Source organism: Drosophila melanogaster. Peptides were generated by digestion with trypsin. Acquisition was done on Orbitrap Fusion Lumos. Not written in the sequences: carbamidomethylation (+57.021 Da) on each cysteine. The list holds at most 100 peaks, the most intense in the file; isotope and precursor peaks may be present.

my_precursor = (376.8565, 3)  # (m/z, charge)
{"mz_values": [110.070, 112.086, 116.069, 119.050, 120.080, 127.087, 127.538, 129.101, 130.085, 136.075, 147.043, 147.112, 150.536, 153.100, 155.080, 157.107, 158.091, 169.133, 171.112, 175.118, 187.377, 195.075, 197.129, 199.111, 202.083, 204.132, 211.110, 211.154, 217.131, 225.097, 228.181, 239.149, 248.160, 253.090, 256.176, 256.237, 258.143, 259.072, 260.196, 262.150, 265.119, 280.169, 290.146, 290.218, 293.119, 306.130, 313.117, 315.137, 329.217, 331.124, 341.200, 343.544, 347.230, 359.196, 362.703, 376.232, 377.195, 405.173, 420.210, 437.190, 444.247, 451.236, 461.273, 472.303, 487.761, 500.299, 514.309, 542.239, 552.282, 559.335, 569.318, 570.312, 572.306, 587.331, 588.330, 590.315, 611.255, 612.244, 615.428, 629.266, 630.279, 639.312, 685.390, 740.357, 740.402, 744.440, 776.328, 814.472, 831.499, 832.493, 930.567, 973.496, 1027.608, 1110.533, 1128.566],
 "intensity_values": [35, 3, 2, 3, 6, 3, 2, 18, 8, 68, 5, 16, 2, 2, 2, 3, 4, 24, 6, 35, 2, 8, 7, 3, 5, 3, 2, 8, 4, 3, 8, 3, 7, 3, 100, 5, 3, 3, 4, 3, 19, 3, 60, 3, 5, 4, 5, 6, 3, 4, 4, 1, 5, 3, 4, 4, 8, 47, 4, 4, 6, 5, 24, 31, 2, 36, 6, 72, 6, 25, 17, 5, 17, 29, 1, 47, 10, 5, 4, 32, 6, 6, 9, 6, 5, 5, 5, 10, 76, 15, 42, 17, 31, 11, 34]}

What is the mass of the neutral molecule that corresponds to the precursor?
1127.548 Da, the result of (m/z minus 1.00728) times 3.

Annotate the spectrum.
y(1) = 175.118, y(2) = 290.146, y(3) = 405.173, y(4) = 542.239, y(5) = 629.266, y(5)^2 = 315.137, y(6) = 776.328, y(7)^2 = 437.190, b(2) = 256.176, b(4) = 500.299, b(5) = 587.331, b(6)^2 = 362.703, b(7)^2 = 420.210, y(1)-H2O = 157.107, y(1)-NH3 = 158.091, y(5)-H2O = 611.255, y(5)-NH3 = 612.244, y(5)-H2O^2 = 306.130, b(2)-NH3 = 239.149, b(2)-NH3^2 = 120.080, b(5)-H2O = 569.318, b(5)-NH3 = 570.312, a(2) = 228.181, a(4) = 472.303, a(5) = 559.335, VP-CO internal = 169.133, VP internal = 197.129, SH internal = 225.097, imm(H) = 110.070, imm(R-NH3) = 112.086, b(5)+i = 588.330

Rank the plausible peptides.
RVPFSHDDR (secure)

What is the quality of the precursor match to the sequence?
The deviation from the calculated m/z of 376.8563 is +0.4 ppm.

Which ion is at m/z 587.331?
That peak, m/z 587.331, is b(5): the first 5 residues (RVPFS), charge 1+.

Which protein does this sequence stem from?
Arginine kinase 1 (Argk1, P48610), residues 256 to 264.